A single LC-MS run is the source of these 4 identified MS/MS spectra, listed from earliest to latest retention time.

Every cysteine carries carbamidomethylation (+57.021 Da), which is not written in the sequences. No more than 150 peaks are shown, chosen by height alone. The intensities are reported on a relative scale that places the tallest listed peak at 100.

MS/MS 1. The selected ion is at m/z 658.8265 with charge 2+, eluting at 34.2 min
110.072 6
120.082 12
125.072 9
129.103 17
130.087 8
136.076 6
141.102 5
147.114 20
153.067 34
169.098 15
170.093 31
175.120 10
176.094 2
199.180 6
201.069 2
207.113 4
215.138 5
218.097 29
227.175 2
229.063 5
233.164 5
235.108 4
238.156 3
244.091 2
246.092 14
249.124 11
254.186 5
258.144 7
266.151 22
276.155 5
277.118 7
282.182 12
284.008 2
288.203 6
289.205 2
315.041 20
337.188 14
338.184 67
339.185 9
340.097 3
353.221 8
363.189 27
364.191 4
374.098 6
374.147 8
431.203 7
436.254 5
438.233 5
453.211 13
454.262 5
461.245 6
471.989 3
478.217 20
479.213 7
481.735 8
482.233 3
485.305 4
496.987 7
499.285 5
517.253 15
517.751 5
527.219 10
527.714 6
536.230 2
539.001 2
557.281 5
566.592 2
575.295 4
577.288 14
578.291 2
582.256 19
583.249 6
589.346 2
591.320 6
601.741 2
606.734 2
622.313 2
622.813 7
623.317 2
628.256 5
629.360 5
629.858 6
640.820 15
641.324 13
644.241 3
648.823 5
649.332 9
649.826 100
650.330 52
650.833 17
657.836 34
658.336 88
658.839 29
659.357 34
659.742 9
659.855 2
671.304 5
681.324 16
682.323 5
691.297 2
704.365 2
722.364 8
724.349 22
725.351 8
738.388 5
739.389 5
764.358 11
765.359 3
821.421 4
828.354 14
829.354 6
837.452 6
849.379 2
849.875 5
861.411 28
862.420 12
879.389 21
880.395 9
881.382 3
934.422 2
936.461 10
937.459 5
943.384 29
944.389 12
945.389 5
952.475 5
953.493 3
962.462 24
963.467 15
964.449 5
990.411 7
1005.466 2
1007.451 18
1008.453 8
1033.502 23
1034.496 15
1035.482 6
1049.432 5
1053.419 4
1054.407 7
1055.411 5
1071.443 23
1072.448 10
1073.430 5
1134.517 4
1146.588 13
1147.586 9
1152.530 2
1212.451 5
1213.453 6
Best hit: (+42.01)-AGIATHFVDSEK (confidence 99%)
Chemical formula: C58H89N15O20
Mass error: -1.8 ppm
Marked peaks: {"649.826": "p-H2O^2", "650.330": "p-H2O^2 M+1", "153.067": "b2-H2O", "861.411": "y7", "363.189": "y3", "962.462": "y8", "1033.502": "y9", "266.151": "b3-H2O", "724.349": "y6", "147.114": "y1", "478.217": "y4", "129.103": "y1-H2O", "650.833": "p-H2O^2 M+2", "1034.496": "y9 M+1", "517.253": "y9^2", "963.467": "y8 M+1", "337.188": "b4-H2O", "577.288": "y5", "1146.588": "y10", "862.420": "y7 M+1", "120.082": "immonium F", "936.461": "b9-H2O", "1147.586": "y10 M+1", "130.087": "y1-NH3", "722.364": "b7-H2O", "725.351": "y6 M+1", "481.735": "y8^2", "258.144": "y2-H2O", "110.072": "immonium H", "937.459": "b9-H2O M+1", "276.155": "y2", "517.751": "y9^2 M+1", "438.233": "b5-H2O", "575.295": "b6-H2O", "364.191": "y3 M+1", "482.233": "y8^2 M+1", "1152.530": "b11-H2O", "578.291": "y5 M+1"}

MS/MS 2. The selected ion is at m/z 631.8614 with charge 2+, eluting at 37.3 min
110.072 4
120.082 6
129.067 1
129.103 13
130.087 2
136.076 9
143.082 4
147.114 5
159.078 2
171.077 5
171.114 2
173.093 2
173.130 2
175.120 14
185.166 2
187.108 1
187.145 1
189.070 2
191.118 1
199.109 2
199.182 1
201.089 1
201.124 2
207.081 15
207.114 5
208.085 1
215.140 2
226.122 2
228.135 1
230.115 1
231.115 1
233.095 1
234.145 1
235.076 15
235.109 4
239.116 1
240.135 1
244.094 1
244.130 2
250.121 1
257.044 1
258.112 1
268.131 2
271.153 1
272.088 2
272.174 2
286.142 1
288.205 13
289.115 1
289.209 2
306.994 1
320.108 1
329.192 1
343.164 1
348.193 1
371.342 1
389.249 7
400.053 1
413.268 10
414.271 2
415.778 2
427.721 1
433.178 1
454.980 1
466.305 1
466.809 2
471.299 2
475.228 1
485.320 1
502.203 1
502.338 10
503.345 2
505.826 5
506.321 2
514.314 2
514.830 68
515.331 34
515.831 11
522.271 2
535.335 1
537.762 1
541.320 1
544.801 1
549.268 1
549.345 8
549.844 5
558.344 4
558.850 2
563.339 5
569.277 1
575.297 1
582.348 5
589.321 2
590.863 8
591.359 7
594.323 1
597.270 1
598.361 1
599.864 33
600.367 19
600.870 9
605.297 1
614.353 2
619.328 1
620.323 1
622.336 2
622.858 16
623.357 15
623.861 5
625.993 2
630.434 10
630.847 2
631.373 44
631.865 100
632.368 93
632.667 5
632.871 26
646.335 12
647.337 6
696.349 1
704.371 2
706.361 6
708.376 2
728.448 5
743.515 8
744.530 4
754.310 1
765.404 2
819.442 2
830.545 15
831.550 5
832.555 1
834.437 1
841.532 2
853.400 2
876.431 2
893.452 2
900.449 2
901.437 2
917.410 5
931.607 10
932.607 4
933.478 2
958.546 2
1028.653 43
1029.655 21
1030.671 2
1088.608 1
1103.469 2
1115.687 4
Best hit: M(+15.99)SPTSLKITLR (confidence 99%)
Chemical formula: C54H99N15O17S
Mass error: +1.5 ppm
Marked peaks: {"631.865": "p^2", "632.368": "p^2 M+1", "514.830": "y9^2", "1028.653": "y9", "515.331": "y9^2 M+1", "599.864": "p-CH4SO^2", "632.871": "p^2 M+2", "1029.655": "y9 M+1", "600.367": "p-CH4SO^2 M+1", "622.858": "p-H2O^2", "235.076": "b2", "207.081": "a2", "623.357": "p-H2O^2 M+1", "830.545": "y7", "175.120": "y1", "288.205": "y2", "515.831": "y9^2 M+2", "502.338": "y4", "931.607": "y8", "600.870": "p-CH4SO^2 M+2", "549.345": "y10-H2O^2", "743.515": "y6", "389.249": "y3", "505.826": "y9-H2O^2", "549.844": "y10-H2O^2 M+1", "623.861": "p-H2O^2 M+2", "831.550": "y7 M+1", "171.077": "b2-CH4SO", "558.344": "y10^2", "932.607": "y8 M+1", "1115.687": "y10", "268.131": "b3-CH4SO", "415.778": "y7^2", "173.130": "int. SL-CO", "215.140": "int. IT", "171.114": "int. PT-CO", "506.321": "y9-NH3^2", "289.209": "y2 M+1", "199.109": "int. PT", "503.345": "y4 M+1", "558.850": "y10^2 M+1", "201.124": "int. SL", "832.555": "y7 M+2", "1088.608": "b10", "466.305": "y8^2", "286.142": "int. SPT", "544.801": "b10^2", "502.203": "b5-H2O", "187.145": "int. IT-CO", "208.085": "a2 M+1", "433.178": "b4"}

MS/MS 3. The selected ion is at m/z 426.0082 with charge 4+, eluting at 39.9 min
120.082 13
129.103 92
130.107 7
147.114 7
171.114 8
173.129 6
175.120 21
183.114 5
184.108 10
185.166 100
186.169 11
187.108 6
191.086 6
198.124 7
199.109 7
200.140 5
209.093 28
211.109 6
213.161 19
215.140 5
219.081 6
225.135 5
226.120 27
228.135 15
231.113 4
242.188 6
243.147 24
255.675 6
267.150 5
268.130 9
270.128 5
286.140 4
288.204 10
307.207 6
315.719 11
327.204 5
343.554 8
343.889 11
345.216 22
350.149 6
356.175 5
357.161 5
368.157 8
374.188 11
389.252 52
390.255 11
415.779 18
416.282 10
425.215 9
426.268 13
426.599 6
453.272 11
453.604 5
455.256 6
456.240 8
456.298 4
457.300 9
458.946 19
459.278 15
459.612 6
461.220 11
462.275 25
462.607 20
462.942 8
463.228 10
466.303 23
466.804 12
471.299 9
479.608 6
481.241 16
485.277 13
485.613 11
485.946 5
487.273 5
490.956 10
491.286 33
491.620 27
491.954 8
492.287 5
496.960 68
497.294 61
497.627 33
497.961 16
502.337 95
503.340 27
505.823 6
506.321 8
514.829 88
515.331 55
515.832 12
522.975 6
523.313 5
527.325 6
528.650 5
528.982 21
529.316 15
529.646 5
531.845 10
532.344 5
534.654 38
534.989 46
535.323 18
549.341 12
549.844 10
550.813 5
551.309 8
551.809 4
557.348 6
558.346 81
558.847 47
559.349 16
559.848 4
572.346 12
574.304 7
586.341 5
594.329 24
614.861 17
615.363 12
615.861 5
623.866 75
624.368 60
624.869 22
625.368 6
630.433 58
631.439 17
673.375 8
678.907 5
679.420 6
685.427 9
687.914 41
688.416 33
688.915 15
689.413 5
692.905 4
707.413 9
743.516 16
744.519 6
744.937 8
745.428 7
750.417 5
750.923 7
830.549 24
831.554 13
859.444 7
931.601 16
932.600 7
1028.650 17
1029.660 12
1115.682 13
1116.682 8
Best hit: VINKMSPTSLKITLR (confidence 99%)
Chemical formula: C75H137N21O21S
Mass error: +1.1 ppm
Marked peaks: {"185.166": "a2", "502.337": "y4", "514.829": "y9^2", "558.346": "y10^2", "623.866": "y11^2", "496.960": "y13^3", "497.294": "y13^3 M+1", "624.368": "y11^2 M+1", "630.433": "y5", "515.331": "y9^2 M+1", "389.252": "y3", "558.847": "y10^2 M+1", "534.989": "y14^3 M+1", "687.914": "y12^2", "534.654": "y14^3", "497.627": "y13^3 M+2", "688.416": "y12^2 M+1", "503.340": "y4 M+1", "243.147": "int. NK", "830.549": "y7", "466.303": "y8^2", "624.869": "y11^2 M+2", "175.120": "y1", "213.161": "b2", "458.946": "y12^3", "535.323": "y14^3 M+2", "415.779": "y7^2", "631.439": "y5 M+1", "1028.650": "y9", "614.861": "y11-H2O^2", "497.961": "y13^3 M+3", "743.516": "y6", "931.601": "y8", "559.349": "y10^2 M+2", "688.915": "y12^2 M+2", "228.135": "int. IN", "459.278": "y12^3 M+1", "1115.682": "y10", "831.554": "y7 M+1", "549.341": "y10-H2O^2", "1029.660": "y9 M+1", "615.363": "y11-H2O^2 M+1", "466.804": "y8^2 M+1", "515.832": "y9^2 M+2", "374.188": "int. NKM", "186.169": "a2 M+1", "390.255": "y3 M+1", "315.719": "y5^2", "461.220": "int. NKMS", "416.282": "y7^2 M+1", "288.204": "y2", "549.844": "y10-H2O^2 M+1", "457.300": "y8-H2O^2", "707.413": "b13^2", "268.130": "int. SPT-H2O", "744.937": "y13^2", "1116.682": "y10 M+1", "673.375": "b6", "343.554": "y9^3", "171.114": "int. PT-CO", "506.321": "y9-NH3^2", "199.109": "int. PT", "932.600": "y8 M+1", "505.823": "y9-H2O^2", "625.368": "y11^2 M+3", "744.519": "y6 M+1", "191.086": "int. MS-CO", "307.207": "y5-NH3^2", "242.188": "int. LK", "527.325": "int. PTSLK", "219.081": "int. MS", "459.612": "y12^3 M+2", "678.907": "y12-H2O^2", "586.341": "b5", "615.861": "y11-H2O^2 M+2", "200.140": "int. IN-CO", "487.273": "int. INKM", "689.413": "y12^2 M+3", "215.140": "int. IT", "327.204": "b3", "286.140": "int. SPT", "559.848": "y10^2 M+3"}

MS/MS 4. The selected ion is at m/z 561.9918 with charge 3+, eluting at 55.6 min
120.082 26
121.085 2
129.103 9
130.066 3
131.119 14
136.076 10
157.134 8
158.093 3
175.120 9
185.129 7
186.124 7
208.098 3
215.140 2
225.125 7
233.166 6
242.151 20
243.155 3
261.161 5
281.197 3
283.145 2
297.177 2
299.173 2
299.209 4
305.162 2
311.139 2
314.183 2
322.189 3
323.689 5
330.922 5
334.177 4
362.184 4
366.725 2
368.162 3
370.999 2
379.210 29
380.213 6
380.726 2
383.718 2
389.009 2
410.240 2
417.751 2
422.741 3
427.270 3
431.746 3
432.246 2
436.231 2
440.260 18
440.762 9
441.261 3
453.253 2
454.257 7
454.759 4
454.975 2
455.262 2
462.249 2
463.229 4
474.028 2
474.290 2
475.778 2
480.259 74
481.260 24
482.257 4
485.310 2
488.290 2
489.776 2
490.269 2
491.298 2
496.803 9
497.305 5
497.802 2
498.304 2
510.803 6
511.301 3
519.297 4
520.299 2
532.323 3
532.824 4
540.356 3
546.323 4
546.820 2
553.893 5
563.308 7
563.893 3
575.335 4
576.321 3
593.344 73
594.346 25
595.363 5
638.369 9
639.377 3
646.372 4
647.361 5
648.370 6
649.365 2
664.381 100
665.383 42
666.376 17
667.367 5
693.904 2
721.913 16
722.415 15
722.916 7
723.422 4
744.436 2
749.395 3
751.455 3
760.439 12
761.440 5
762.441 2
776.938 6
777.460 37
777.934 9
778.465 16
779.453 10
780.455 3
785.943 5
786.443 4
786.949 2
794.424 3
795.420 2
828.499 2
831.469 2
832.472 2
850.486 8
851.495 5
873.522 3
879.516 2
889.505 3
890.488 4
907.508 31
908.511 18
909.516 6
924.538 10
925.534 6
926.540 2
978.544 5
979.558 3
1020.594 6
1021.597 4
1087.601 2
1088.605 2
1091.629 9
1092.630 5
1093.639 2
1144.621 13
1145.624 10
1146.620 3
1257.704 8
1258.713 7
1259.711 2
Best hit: LQGKLGYFLALTGFR (confidence 99%)
Chemical formula: C81H126N20O19
Mass error: +1.6 ppm
Marked peaks: {"664.381": "y6", "480.259": "y4", "593.344": "y5", "665.383": "y6 M+1", "777.460": "y7", "907.508": "b8", "379.210": "y3", "120.082": "immonium F", "594.346": "y5 M+1", "481.260": "y4 M+1", "242.151": "b2", "908.511": "b8 M+1", "778.465": "y7 M+1", "721.913": "y13^2", "722.415": "y13^2 M+1", "1144.621": "y10", "760.439": "b7", "924.538": "y8", "136.076": "immonium Y", "1145.624": "y10 M+1", "1091.629": "b10", "175.120": "y1", "1257.704": "y11", "157.134": "int. LA-CO", "186.124": "int. GK", "225.125": "b2-NH3", "722.916": "y13^2 M+2", "1258.713": "y11 M+1", "185.129": "int. LA", "454.257": "b8^2", "380.213": "y3 M+1", "233.166": "int. FL-CO", "1020.594": "b9", "925.534": "y8 M+1", "776.938": "y14-H2O^2", "510.803": "b9^2", "909.516": "b8 M+2", "647.361": "y6-NH3", "761.440": "b7 M+1", "1092.630": "b10 M+1", "785.943": "y14^2", "261.161": "int. FL", "323.689": "y6-H2O^2", "463.229": "y4-NH3", "890.488": "b8-NH3", "454.759": "b8^2 M+1", "334.177": "int. LGY", "723.422": "y13^2 M+3", "646.372": "y6-H2O", "299.209": "int. GKL", "546.323": "b10^2", "786.443": "y14^2 M+1", "1021.597": "b9 M+1", "362.184": "y3-NH3", "575.335": "y5-H2O", "427.270": "b4", "322.189": "y2", "243.155": "b2 M+1", "1146.620": "y10 M+2", "540.356": "b5", "576.321": "y5-NH3", "158.093": "y1-NH3", "511.301": "b9^2 M+1", "368.162": "int. GYF", "889.505": "b8-H2O", "305.162": "y2-NH3", "762.441": "b7 M+2", "410.240": "b4-NH3", "926.540": "y8 M+2", "1087.601": "y9", "1088.605": "y9 M+1", "215.140": "int. LT", "546.820": "b10^2 M+1", "299.173": "b3", "1093.639": "b10 M+2", "786.949": "y14^2 M+2", "380.726": "b7^2", "455.262": "b8^2 M+2", "121.085": "immonium F M+1", "283.145": "int. YF-CO", "314.183": "int. QGK", "879.516": "a8", "311.139": "int. YF", "462.249": "y4-H2O", "1259.711": "y11 M+2", "297.177": "y5^2"}

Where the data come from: The sample was sourced from Homo sapiens. The peptides come from proteins digested with trypsin. Precursor fragmentation: HCD.